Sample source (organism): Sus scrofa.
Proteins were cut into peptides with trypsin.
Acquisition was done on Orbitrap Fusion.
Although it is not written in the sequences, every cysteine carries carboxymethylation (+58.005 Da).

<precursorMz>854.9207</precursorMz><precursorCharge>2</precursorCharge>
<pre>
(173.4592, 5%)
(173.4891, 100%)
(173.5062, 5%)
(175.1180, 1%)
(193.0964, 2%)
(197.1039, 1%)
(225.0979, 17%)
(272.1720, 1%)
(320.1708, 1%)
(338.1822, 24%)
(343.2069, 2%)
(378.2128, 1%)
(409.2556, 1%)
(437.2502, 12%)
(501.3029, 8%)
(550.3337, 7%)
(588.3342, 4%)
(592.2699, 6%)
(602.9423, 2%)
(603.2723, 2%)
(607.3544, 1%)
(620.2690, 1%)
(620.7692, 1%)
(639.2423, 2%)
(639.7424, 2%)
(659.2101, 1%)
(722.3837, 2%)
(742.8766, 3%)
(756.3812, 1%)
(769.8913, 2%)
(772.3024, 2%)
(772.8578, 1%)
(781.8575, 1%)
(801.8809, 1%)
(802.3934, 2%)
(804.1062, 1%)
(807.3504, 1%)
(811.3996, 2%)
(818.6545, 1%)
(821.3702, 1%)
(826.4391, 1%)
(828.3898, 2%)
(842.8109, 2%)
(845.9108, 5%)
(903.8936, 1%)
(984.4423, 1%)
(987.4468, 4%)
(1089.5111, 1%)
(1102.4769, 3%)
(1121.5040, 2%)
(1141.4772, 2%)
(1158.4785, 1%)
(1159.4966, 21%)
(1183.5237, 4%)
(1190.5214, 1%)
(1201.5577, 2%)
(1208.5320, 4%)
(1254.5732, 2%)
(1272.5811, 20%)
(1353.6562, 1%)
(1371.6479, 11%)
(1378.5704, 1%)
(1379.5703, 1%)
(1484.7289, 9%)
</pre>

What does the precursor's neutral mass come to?
Neutral mass: 1707.827 Da; formula: (m/z − 1.00728) × 2.

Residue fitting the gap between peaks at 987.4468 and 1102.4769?
Between the peaks lies a gap of 115.0301, matching aspartate (D), for which the residue mass is 115.0269.

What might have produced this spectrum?
SHLVLGDCTHSPGSLK, probability 99%

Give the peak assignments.
338.1822 b3, 1159.4966 y11, 1272.5811 y12, 225.0979 b2, 437.2502 b4, 1371.6479 y13, 1484.7289 y14, 501.3029 y5, 550.3337 b5, 845.9108 parent-H2O(2+), 588.3342 y6, 1208.5320 b11, 987.4468 y9, 742.8766 y14(2+), 1102.4769 y10, 811.3996 y15(2+), 1121.5040 b10, 722.3837 b7, 802.3934 y15-H2O(2+), 1141.4772 y11-H2O, 1254.5732 y12-H2O, 984.4423 b9, 826.4391 y8, 781.8575 b15(2+), 772.8578 b15-H2O(2+), 1190.5214 b11-H2O, 409.2556 a4, 320.1708 b3-H2O, 607.3544 b6, 197.1039 a2, 1353.6562 y13-H2O

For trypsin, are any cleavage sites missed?
No site was missed.